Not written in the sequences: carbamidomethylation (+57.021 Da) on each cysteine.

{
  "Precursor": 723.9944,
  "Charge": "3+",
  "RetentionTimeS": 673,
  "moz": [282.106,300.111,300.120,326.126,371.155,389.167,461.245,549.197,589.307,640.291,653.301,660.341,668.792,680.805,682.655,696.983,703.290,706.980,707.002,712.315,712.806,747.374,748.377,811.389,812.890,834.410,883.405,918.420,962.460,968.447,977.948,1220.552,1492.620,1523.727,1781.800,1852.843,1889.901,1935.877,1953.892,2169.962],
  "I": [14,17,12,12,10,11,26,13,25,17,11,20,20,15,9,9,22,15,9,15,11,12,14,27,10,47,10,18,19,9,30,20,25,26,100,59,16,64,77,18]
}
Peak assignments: y4 (461.25) | y5 +Q (589.31) | y6 +A (660.34) | y7 +S (747.37) | y8 +S (834.41) | y9 +Q (962.46) | y14 2+ (811.39) | y15 +C (1781.80) | y16 +A (1852.84) | y17 +T (1953.89) | b4 (389.17) | b5 +C (549.20) | b11 2+ (668.79) | y16-NH3 2+ (918.42) | y17-H2O (1935.88) | y17-H2O 2+ (968.45) | b3-H2O (300.12) | b4-H2O (371.16) | b12-H2O 2+ (703.29) | b13-H2O (1492.62) | p (2169.96)
Proposed peptides:
1. DTTACVM(+15.99)RQEQSSAQTGQR - 0.99
Modified residues: oxidation on M7 | Formula: C82H140N30O35S2 | Calculated monoisotopic mass: 2168.9539 Da | Matched intensity: 69% | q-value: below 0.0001 | Protein match: Invasion protein B homolog BruAb1_0366 (BruAb1_0366, Q57F20) | Location: 49-67 | Organism: Brucella abortus | Residues whose order the peaks leave open: D1-T2, V6-E10, T16-R19

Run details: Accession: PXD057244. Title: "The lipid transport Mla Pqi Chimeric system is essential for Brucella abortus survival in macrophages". Sample: Brucella abortus. Recorded for this sample: material: cell lysate; extract: Strep-tag affinity pull-down of MpcA (MagStrep XT beads). Protein digestion was performed with trypsin. The mass spectrometer was timsTOF Pro.